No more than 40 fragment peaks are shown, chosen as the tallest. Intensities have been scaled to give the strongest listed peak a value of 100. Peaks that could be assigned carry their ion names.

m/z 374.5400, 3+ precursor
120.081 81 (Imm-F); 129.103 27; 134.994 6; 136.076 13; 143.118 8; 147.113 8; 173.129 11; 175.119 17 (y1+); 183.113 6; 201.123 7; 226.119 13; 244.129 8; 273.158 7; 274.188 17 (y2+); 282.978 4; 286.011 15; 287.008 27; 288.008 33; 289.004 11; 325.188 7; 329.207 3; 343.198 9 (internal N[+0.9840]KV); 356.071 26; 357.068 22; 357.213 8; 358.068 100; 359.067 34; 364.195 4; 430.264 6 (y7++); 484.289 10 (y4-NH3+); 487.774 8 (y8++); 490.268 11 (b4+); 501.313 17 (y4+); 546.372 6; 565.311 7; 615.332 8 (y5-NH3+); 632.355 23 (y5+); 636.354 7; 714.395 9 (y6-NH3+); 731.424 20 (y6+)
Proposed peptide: FN[+0.9840]KVMQVVR
Confidence: high, 90%
Molecular formula: C50H84N14O13S
Calculated monoisotopic mass: 1120.6063 Da
Explained intensity: 36%
Bond coverage: 7 of 8
Protein: Engulfment and cell motility protein 2 (ELMO2, Q96JJ3)
Organism: Homo sapiens
Order taken from the database: Q6-V7

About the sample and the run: Taxonomy: Homo sapiens. Frag. method: HCD.